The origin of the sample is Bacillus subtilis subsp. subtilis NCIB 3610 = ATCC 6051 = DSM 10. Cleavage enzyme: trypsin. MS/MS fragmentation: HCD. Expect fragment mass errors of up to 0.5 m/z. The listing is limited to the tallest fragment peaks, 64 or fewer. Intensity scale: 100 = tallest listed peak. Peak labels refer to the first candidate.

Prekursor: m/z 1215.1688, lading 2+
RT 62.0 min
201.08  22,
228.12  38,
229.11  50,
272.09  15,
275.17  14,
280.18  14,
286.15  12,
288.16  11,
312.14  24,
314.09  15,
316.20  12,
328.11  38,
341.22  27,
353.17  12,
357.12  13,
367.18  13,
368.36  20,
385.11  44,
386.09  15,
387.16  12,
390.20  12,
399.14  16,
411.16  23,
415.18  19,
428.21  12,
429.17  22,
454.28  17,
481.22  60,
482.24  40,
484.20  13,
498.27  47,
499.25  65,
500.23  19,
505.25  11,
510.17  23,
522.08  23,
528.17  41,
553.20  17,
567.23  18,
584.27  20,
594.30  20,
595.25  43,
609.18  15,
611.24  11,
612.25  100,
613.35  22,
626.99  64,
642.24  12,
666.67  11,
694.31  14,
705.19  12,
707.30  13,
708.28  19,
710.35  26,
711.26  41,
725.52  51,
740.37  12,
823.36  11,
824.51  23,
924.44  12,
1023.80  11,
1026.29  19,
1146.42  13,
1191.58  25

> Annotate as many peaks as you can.
609.18 y5+, 710.35 y6+, 823.36 y7+, 924.44 y8+, 1191.58 y11+, 228.12 b2+, 341.22 b3+, 428.21 b4+, 499.25 b5+, 612.25 b6+, 725.52 b7+, 824.51 b8+, 505.25 y4-NH3+, 411.16 b4-NH3+, 481.22 b5-H2O+, 594.30 b6-H2O+, 595.25 b6-NH3+, 584.27 a6+, 500.23 b5+ isotope, 613.35 b6+ isotope

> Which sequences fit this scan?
{"NIISALIVPTDTPGLTITSPYDK": "confident, 99%"}

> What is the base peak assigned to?
mz=612.25; ion=b6+; description=the first 6 residues (NIISAL), charge 1+

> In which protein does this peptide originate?
Probable acyl-CoA dehydrogenase YngJ (yngJ, O34421), residues 180 to 202.

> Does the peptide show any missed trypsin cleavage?
None present.